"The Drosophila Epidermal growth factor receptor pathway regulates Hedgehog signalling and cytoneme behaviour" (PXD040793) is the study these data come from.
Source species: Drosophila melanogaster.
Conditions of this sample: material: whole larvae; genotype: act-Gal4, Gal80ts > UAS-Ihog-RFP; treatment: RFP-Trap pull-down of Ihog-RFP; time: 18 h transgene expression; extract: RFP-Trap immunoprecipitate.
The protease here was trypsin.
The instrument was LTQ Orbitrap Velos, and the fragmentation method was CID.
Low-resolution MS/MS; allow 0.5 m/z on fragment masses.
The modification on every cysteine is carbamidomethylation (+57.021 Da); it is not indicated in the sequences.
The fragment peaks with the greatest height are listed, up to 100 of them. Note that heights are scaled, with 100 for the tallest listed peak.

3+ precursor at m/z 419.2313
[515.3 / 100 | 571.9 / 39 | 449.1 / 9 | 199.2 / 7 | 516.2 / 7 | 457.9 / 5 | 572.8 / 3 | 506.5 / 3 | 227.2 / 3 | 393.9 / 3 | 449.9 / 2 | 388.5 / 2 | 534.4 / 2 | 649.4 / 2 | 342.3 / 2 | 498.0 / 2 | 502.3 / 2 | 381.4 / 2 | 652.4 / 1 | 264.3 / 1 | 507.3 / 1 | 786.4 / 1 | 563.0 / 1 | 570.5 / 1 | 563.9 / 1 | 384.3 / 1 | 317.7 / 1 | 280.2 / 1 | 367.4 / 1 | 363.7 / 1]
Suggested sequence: LLDQHFGQGLK (0.99)
PTMs: none | Monoisotopic mass: 1254.6721 Da | Explained intensity: 82% | Cleavages seen: 6 of 10 | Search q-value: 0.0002 | Protein: Protein lethal(2)essential for life (l(2)efl, P82147) | Residues: 24-34 | Protein's organism: Drosophila melanogaster | Measured neutral mass: 1254.672 Da | Order not fixed by the main ion series: G7-K11
Ions assigned:
a2: 199.2
b2: 227.2
y7++: 393.9
y8-NH3++ or y8-H2O++: 449.1
y8++: 457.9
y5: 502.3
y9++: 515.3
y10++: 571.9
y6: 649.4
y7: 786.4